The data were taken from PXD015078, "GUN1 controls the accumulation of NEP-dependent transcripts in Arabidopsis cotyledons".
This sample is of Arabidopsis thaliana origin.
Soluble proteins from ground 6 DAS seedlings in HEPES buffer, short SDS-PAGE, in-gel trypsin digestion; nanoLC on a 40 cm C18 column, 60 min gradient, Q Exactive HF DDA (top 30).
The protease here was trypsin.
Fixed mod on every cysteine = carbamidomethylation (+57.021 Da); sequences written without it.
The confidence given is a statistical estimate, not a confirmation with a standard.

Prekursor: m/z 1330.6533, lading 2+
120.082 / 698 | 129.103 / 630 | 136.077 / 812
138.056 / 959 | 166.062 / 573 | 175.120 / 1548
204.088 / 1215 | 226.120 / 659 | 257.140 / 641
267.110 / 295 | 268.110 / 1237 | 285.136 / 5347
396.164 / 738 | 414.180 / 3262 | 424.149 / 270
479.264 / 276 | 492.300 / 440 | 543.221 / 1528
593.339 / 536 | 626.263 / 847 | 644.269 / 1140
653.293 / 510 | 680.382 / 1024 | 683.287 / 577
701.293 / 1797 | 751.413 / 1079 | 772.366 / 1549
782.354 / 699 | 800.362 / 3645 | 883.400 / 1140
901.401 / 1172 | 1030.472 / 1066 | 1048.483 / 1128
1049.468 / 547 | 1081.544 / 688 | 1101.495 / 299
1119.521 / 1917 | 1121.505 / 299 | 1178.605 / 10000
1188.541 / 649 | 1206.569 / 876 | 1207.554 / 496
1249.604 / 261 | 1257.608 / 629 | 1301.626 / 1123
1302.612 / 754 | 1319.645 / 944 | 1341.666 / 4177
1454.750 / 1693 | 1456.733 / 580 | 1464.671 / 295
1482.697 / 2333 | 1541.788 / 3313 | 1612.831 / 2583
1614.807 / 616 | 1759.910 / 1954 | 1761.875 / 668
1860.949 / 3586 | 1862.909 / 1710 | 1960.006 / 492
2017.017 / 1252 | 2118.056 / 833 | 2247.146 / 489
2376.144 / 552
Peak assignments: 175.120 (y1) | 492.300 (y4) | 593.339 (y5) | 680.382 (y6) | 751.413 (y7) | 1081.544 (y10) | 1178.605 (y11) | 1341.666 (y12) | 1454.750 (y13) | 1541.788 (y14) | 1612.831 (y15) | 1759.910 (y16) | 1860.949 (y17) | 1960.006 (y18) | 2017.017 (y19) | 2118.056 (y20) | 2247.146 (y21) | 2376.144 (y22) | 285.136 (b2) | 414.180 (b3) | 543.221 (b4) | 644.269 (b5) | 701.293 (b6) | 800.362 (b7) | 901.401 (b8) | 1048.483 (b9) | 1119.521 (b10) | 1206.569 (b11) | 1319.645 (b12) | 1482.697 (b13) | 396.164 (b3-H2O) | 626.263 (b5-H2O) | 683.287 (b6-H2O) | 782.354 (b7-H2O) | 883.400 (b8-H2O) | 1030.472 (b9-H2O) | 1101.495 (b10-H2O) | 1188.541 (b11-H2O) | 1301.626 (b12-H2O) | 1464.671 (b13-H2O) | 257.140 (a2) | 772.366 (a7) | 267.110 (int HE) | 120.082 (immonium F) | 136.077 (immonium Y)
Leading candidate: FHEETGVTFASLYPGCIASTGLFR, probability 99%
Elemental formula: C121H178N30O36S; Theoretical neutral mass: 2659.2741 Da; Bond coverage: 18 of 23; Neutral mass: 2659.292 Da